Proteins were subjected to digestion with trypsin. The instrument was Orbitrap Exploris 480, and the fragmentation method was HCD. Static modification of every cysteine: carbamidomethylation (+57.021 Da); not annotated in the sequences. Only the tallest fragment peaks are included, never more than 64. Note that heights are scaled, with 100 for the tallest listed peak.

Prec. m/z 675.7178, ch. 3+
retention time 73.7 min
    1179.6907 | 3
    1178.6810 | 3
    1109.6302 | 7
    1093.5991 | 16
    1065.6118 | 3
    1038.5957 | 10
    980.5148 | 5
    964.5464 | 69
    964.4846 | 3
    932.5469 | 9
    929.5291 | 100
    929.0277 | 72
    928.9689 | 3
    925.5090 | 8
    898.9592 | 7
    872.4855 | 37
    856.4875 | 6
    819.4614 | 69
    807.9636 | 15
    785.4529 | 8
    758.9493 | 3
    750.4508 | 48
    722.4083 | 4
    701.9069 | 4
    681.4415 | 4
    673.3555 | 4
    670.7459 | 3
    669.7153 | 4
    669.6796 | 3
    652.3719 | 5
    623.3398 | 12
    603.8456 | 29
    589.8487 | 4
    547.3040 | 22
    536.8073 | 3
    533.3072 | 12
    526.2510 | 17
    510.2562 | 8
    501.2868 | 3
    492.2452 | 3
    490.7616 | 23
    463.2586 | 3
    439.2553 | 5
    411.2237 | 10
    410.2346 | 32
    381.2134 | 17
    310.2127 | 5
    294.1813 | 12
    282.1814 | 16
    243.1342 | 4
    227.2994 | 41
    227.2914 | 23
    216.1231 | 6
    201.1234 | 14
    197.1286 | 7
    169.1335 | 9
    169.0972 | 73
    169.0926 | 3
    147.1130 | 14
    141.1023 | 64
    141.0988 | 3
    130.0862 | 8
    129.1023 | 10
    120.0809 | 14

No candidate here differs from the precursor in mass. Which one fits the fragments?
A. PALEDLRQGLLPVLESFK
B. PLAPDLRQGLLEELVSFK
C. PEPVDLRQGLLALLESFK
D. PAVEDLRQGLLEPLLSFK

A, that is, PALEDLRQGLLPVLESFK. b and y ions matched: 25 for A, 8 for B, 7 for C and 6 for D.

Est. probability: 0.99
Peak labels: y1 at 147.1130 | y2 at 294.1813 | y3 at 381.2134 | y4 at 510.2562 | y5 at 623.3398 | y6 at 722.4083 | y7 at 819.4614 | y7^2+ at 410.2346 | y8 at 932.5469 | y13^2+ at 750.4508 | y14^2+ at 807.9636 | y15^2+ at 872.4855 | y16^2+ at 929.0277 | y17^2+ at 964.5464 | b2 at 169.0972 | b3 at 282.1814 | b4 at 411.2237 | b5 at 526.2510 | b9 at 980.5148 | b9^2+ at 490.7616 | b10 at 1093.5991 | b10^2+ at 547.3040 | b11^2+ at 603.8456 | b12^2+ at 652.3719 | b13^2+ at 701.9069 | y1-H2O at 129.1023 | y1-NH3 at 130.0862 | y4-H2O at 492.2452 | a2 at 141.1023 | a10 at 1065.6118 | precursor-H2O^3+ at 669.7153 | int. PV-CO at 169.1335 | int. PV at 197.1286 | int. LE at 243.1342 | int. LPV at 310.2127 | int. PVLE at 439.2553 | int. PVLESF at 673.3555 | Imm-F at 120.0809 | y16^2+ isotope at 929.5291